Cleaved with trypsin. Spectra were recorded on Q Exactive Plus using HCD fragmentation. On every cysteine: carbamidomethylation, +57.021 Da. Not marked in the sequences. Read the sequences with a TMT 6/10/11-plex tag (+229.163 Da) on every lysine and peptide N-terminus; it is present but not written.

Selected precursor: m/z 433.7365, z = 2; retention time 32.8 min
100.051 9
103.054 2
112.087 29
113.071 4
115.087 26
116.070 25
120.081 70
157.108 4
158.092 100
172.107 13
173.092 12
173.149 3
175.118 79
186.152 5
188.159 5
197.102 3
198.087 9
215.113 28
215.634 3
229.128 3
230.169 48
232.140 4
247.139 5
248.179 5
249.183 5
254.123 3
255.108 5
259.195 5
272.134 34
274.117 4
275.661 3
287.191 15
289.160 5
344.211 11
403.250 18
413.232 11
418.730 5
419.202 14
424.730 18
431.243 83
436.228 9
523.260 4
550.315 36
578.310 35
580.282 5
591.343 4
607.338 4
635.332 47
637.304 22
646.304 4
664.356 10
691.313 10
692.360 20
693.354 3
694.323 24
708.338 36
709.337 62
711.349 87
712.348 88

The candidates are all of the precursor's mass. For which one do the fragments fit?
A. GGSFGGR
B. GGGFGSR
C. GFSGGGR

Candidate A.

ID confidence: 99%
Fragment matches: 112.087 (Imm-R-NH3) | 120.081 (Imm-F) | 157.108 (y1-H2O) | 158.092 (y1-NH3) | 175.118 (y1) | 215.113 (y2-NH3) | 230.169 (intact tag) | 232.140 (y2) | 259.195 (a1) | 272.134 (y3-NH3) | 287.191 (b1) | 289.160 (y3) | 344.211 (b2) | 403.250 (a3) | 413.232 (b3-H2O) | 419.202 (y4-NH3) | 424.730 (parent-H2O(2+)) | 431.243 (b3) | 436.228 (y4) | 523.260 (y5) | 550.315 (a4) | 578.310 (b4) | 580.282 (y6) | 607.338 (a5) | 635.332 (b5) | 664.356 (a6) | 692.360 (b6)